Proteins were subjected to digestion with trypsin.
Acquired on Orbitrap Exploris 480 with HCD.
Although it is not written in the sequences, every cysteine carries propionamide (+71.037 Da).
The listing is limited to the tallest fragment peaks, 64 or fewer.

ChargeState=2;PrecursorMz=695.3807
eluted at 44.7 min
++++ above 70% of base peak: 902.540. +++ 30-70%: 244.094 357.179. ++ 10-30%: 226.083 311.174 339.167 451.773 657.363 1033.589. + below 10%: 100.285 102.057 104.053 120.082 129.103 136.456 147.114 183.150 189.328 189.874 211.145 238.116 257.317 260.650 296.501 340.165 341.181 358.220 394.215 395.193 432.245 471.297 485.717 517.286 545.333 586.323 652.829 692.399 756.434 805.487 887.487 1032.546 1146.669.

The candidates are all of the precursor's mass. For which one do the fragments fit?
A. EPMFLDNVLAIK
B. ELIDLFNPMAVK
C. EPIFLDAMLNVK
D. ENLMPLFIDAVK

Answer: D (ENLMPLFIDAVK). Match counts for b and y ions: 1 for A, 1 for B, 1 for C and 11 for D.

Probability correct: 0.99
Assignments: 102.057 a(1)+ | 104.053 imm. M | 120.082 imm. F | 129.103 y(1)-H2O+ | 147.114 y(1)+ | 183.150 int PL-CO | 211.145 int PL | 226.083 b(2)-H2O+ | 244.094 b(2)+ | 339.167 b(3)-H2O+ | 357.179 b(3)+ | 432.245 y(4)+ | 451.773 y(8)++ | 471.297 int PLFI | 545.333 y(5)+ | 586.323 int PLFID | 657.363 int PLFIDA | 692.399 y(6)+ | 805.487 y(7)+ | 902.540 y(8)+ | 1033.589 y(9)+ | 1146.669 y(10)+